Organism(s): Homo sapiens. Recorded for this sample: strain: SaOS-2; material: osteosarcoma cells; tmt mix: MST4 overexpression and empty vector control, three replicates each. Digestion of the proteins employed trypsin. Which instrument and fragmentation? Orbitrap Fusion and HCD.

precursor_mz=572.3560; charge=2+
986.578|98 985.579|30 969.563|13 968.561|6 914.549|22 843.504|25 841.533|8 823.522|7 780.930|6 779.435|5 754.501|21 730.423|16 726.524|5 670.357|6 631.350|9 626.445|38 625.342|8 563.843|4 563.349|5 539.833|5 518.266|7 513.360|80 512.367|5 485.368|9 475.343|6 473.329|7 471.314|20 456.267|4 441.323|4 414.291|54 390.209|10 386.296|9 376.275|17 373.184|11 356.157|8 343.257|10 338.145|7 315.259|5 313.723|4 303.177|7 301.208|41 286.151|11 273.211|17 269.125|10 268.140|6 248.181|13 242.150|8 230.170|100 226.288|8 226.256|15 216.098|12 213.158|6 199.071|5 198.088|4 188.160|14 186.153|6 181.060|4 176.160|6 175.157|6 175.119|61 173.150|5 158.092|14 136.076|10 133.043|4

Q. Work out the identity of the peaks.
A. 230.170 -> intact tag; 513.360 -> b3; 175.119 -> y1; 414.291 -> b2; 301.208 -> b1; 626.445 -> b4; 843.504 -> y7; 754.501 -> b5; 273.211 -> a1; 730.423 -> y6; 158.092 -> y1-NH3; 216.098 -> QS internal; 373.184 -> y3-NH3; 286.151 -> y2-NH3; 390.209 -> y3; 631.350 -> y5; 386.296 -> a2; 485.368 -> a3; 242.150 -> LQ internal; 841.533 -> b6; 823.522 -> b6-H2O; 303.177 -> y2; 518.266 -> y4; 213.158 -> LV internal; 563.349 -> precursor-H2O++; 198.088 -> QS-H2O internal; 563.843 -> precursor-NH3++

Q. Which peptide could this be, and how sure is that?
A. [TMT6plex]-ALVLQSQR (secure, 99%)

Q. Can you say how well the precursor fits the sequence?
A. The m/z calculates to 572.3560, so the error is 0.0 ppm.

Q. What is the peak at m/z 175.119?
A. The ion at m/z 175.119 is y1, corresponding to the last residue (R), charge 1+.

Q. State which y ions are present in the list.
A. y1, y2, y3, y4, y5, y6 and y7.